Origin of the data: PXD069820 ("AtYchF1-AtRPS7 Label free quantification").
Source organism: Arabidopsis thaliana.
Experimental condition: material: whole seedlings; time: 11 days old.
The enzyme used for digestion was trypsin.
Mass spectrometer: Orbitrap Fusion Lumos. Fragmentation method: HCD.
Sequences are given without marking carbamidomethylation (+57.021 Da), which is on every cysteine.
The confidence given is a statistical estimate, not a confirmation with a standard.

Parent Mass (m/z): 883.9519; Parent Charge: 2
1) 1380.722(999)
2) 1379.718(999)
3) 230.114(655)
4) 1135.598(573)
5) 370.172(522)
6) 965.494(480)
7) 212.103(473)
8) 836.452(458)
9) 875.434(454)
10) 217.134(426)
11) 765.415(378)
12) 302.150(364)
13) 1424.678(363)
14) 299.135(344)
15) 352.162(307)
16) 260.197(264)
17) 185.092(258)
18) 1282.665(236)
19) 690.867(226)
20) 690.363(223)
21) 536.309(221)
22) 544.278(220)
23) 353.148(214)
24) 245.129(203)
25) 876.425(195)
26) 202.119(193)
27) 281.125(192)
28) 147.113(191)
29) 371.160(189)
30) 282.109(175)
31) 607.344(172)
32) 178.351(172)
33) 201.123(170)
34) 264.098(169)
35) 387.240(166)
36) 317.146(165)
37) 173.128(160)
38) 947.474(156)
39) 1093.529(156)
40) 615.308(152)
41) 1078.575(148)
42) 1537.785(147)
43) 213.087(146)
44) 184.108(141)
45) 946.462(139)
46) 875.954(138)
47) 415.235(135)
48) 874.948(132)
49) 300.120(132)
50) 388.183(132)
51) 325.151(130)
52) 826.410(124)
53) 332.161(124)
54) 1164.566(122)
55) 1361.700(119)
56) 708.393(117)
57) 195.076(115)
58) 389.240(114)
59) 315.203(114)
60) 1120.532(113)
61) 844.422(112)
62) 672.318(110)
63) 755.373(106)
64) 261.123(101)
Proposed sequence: QTSAPFGLEAGTAFELK
Chance of being right: 0.99
Modifications: none; Chemical formula: C80H123N19O26; Calculated monoisotopic mass: 1765.8887 Da; Precursor error: +0.3 ppm; Bonds covered: 15 of 16; Protein: Jacalin-related lectin 33 (JAL33, O04311); Taxon: Arabidopsis thaliana; Stretches of unproven order: Q1-T2
Peak identities: y1 = 147.113; y2 = 260.197; y3 = 389.240; y4 = 536.309; y5 = 607.344; y6 = 708.393; y7 = 765.415; y8 = 836.452; y9 = 965.494; y10 = 1078.575; y11 = 1135.598; y12 = 1282.665; y13 = 1379.718; y13++ = 690.363; y15 = 1537.785; b2 = 230.114; b3 = 317.146; b4 = 388.183; y13-H2O = 1361.700; b2-H2O = 212.103; b2-NH3 = 213.087; b3-H2O = 299.135; b3-NH3 = 300.120; b4-H2O = 370.172; b4-NH3 = 371.160; a2 = 202.119; precursor-H2O++ = 874.948; precursor-NH3++ = 875.434; internal PF-CO = 217.134; internal PF = 245.129; internal PFG = 302.150; internal PFGL = 415.235; internal PFGLE = 544.278; y13++ 13C = 690.867; y13 13C = 1380.722